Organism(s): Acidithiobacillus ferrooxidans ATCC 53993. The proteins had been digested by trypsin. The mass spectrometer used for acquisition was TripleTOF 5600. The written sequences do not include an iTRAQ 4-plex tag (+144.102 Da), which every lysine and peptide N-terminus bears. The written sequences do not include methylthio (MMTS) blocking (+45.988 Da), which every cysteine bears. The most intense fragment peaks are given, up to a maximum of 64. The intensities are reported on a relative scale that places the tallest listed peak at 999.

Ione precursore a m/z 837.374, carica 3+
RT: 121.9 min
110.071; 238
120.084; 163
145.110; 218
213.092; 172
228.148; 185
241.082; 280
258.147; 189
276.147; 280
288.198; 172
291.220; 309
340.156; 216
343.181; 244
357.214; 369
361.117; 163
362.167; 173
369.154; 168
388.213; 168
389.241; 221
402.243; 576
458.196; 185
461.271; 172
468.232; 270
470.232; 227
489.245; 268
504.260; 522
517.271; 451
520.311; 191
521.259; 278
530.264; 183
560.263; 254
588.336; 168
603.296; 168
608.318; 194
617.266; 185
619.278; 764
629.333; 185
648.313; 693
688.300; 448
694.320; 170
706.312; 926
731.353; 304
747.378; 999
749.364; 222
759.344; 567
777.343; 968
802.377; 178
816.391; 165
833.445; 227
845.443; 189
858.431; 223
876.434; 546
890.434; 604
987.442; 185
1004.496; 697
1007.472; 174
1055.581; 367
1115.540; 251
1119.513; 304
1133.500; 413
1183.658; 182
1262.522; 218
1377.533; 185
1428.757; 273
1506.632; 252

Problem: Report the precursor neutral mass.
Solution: First m/z − 1.00728, then × 3: 2509.100 Da.

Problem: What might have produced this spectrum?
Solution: MLDDSALNDEEEQEVMDNLR [0.99]

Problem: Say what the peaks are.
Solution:
ion	m/z
y2	288.198
y3	402.243
y4	517.271
y5	648.313
y6	747.378
y7	876.434
b1	276.147
b2	389.241
b3	504.260
b4	619.278
b5	706.312
b6	777.343
b7	890.434
b8	1004.496
b9	1119.513
b12	1506.632
b5-H2O	688.300
b6-H2O	759.344
b8-NH3	987.442
int MDN	361.117
cleaved tag	145.110

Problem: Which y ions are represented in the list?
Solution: y2, y3, y4, y5, y6 and y7.